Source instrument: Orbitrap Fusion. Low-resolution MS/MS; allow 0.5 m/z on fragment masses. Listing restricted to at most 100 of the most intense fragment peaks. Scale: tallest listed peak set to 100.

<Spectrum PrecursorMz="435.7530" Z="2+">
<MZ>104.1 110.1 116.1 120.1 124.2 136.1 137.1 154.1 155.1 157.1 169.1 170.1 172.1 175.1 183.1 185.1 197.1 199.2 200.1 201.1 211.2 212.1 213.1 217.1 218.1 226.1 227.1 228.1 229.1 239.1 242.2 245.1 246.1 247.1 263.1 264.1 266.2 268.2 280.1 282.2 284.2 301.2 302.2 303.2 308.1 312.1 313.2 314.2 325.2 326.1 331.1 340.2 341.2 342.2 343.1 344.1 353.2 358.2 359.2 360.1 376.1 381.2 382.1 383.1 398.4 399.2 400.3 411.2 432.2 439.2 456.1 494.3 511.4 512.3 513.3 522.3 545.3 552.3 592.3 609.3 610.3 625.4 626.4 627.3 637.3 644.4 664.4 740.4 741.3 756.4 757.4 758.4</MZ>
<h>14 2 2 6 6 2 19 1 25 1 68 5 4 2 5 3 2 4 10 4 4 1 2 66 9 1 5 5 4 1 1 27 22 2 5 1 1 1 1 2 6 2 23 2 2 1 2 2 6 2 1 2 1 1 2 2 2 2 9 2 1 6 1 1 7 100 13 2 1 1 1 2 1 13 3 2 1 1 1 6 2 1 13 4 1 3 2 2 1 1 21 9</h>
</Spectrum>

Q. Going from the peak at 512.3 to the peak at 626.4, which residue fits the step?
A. Observed difference: 114.1. Matching residue: asparagine (N). Residue mass: 114.0.

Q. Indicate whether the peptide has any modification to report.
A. Modified: yes (a heavy SILAC label on K7).

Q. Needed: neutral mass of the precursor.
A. Subtract 1.00728 from the m/z and multiply the result by 2: 869.491 Da.

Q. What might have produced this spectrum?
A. IMNLPFK[Label:13C(6)15N(2)] (high, 99%)

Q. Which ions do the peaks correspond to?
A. 104.1 is imm. M | 120.1 is imm. F | 137.1 is y1-18 | 155.1 is y1 | 217.1 is a2 | 227.1 is b2-18 | 245.1 is b2 | 284.2 is y2-18 | 302.2 is y2 | 359.2 is b3 | 360.1 is b3 iso1 | 381.2 is y3-18 | 382.1 is y3-18 iso1 | 399.2 is y3 | 400.3 is y3 iso1 | 494.3 is y4-18 | 512.3 is y4 | 513.3 is y4 iso1 | 609.3 is y5-17 | 610.3 is y5-17 iso1 | 626.4 is y5 | 627.3 is y5 iso1 | 740.4 is y6-17 | 741.3 is y6-17 iso1 | 757.4 is y6 | 758.4 is y6 iso1

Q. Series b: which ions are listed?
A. b2 and b3.

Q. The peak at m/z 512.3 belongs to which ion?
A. m/z 512.3 is y4: the last 4 residues (LPFK), charge 1+.